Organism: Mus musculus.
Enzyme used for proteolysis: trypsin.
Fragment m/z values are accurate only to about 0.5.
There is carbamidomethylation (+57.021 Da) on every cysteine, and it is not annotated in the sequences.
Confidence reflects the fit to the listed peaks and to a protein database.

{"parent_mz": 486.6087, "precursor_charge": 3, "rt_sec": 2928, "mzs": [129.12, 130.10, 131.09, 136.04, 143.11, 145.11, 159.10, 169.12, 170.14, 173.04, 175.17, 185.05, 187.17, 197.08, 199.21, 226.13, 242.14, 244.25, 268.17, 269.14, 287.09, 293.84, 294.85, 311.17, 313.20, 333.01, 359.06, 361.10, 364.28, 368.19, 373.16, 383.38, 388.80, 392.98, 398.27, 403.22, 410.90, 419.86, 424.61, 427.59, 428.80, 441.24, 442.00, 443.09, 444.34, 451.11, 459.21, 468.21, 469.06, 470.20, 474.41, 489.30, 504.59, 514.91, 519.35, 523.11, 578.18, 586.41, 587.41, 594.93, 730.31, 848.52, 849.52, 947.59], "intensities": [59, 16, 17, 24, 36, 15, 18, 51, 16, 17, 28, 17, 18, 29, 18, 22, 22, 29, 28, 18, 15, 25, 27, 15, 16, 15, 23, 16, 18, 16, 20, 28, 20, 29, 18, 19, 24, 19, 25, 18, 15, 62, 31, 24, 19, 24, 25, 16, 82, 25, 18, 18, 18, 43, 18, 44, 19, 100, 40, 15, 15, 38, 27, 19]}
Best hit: ATIQPVFDPSKVR
Conf.: near certain
Matched intensity: 23%
Cleavages seen: 7 of 12
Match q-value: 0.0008
Source protein: Filamin-C (Flnc, Q8VHX6)
Location: 1148-1160
Order taken from the database: A1-T2, I3-Q4, F7-D8, S10-V12
Peak labels:
| m/z | ion |
|---|---|
| 175.17 | y1+ |
| 489.30 | y4+ |
| 586.41 | y5+ |
| 293.84 | y5++ |
| 848.52 | y7+ |
| 947.59 | y8+ |
| 474.41 | y8++ |
| 523.11 | y9++ |
| 173.04 | b2+ |
| 268.17 | b3-H2O+ |
| 145.11 | a2+ |
| 587.41 | y5+ isotope |